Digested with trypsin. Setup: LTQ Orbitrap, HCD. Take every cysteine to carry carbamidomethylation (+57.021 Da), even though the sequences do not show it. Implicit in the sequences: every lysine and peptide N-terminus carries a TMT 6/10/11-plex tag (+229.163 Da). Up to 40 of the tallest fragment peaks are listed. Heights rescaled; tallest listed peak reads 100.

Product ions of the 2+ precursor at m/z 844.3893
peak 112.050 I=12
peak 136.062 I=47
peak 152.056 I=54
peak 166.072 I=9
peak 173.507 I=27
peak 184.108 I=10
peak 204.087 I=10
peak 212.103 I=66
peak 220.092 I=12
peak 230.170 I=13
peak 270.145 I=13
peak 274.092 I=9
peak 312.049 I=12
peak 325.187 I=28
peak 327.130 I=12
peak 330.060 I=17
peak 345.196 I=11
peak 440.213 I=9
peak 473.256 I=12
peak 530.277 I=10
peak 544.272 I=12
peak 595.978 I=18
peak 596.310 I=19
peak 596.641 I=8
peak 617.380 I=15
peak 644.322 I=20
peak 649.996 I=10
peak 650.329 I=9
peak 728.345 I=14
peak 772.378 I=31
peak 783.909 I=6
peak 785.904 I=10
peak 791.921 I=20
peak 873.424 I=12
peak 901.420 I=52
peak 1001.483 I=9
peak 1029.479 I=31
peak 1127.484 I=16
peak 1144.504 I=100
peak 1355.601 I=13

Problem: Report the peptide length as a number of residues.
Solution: Peptide length = 13 residues.

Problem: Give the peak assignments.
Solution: 220.092 = y2 +SN | 544.272 = y5 +PNI | 345.196 = b1 +D | 473.256 = b2 +Q | 530.277 = b3 +G | 644.322 = b4 +N | 772.378 = b5 +Q | 901.420 = b6 +E | 1029.479 = b7 +Q | 1144.504 = b8 +D | 1355.601 = b10 +PN | 1127.484 = b8-NH3 | 873.424 = a6 | 1001.483 = a7 | 325.187 = int(PNI) | 327.130 = int(DPN) | 440.213 = int(DPNI) | 230.170 = cleaved tag

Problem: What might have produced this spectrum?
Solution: DQGNQEQDPNISN (near certain)

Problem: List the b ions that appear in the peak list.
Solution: b1, b2, b3, b4, b5, b6, b7, b8 and b10.

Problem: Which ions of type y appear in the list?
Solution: y2 and y5.

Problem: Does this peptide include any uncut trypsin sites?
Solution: No missed sites.